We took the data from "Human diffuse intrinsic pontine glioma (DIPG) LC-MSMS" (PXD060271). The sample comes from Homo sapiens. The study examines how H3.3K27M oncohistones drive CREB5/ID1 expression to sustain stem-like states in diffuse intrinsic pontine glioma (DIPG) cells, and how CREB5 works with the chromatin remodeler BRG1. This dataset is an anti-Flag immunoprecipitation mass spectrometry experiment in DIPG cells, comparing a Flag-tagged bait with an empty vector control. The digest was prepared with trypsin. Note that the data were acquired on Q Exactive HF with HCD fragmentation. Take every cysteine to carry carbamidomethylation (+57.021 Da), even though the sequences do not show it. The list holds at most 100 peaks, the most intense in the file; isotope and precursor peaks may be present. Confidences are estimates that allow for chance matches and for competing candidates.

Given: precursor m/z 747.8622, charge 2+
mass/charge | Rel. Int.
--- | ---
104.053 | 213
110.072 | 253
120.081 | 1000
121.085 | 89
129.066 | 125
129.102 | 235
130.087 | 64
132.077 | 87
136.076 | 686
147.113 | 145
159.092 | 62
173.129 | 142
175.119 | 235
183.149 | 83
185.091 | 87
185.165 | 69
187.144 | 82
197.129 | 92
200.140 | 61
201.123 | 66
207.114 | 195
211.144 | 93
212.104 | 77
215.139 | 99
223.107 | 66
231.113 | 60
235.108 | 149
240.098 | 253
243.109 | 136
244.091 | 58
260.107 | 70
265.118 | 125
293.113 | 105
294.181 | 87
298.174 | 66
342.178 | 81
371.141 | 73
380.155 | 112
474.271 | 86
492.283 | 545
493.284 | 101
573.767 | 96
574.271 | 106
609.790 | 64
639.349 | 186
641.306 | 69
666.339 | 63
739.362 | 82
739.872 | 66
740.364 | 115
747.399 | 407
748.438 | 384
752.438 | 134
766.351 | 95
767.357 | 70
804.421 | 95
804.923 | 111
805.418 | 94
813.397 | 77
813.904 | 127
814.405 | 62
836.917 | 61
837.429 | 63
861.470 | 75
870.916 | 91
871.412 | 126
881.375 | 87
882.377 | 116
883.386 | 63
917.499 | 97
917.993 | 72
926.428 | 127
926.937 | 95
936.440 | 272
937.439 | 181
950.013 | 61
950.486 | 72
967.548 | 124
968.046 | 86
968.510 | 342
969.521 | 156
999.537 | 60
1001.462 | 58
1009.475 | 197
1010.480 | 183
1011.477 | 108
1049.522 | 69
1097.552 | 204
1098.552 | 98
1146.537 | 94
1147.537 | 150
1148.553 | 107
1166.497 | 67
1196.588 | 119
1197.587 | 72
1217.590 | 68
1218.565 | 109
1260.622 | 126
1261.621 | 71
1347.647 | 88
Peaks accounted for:
| m/z | ion |
|---|---|
| 147.113 | y1 +K |
| 294.181 | y2 +F |
| 492.283 | y4 +PT |
| 639.349 | y5 +F |
| 752.438 | y6 +L |
| 968.510 | y8 +SE |
| 1097.552 | y9 +E |
| 1260.622 | y10 +Y |
| 1347.647 | y11 +S |
| 235.108 | b2 +FS |
| 129.102 | y1-H2O |
| 130.087 | y1-NH3 |
| 474.271 | y4-H2O |
| 207.114 | a2 |
| 120.081 | immonium F |
| 136.076 | immonium Y |
| 121.085 | immonium F 13C |
| 493.284 | y4 13C |
| 969.521 | y8 13C |
| 1098.552 | y9 13C |
| 1261.621 | y10 13C |
Plausible peptides:
1. FSYESELFPTFK (99%)
Mods: none; Chemical formula: C73H99N13O21; Mass error: +1.3 ppm; Intensity explained: 36%; Cleavages seen: 9 of 11; Precursor neutral mass: 1493.710 Da; Residues whose order the peaks leave open: S5-E6, P9-T10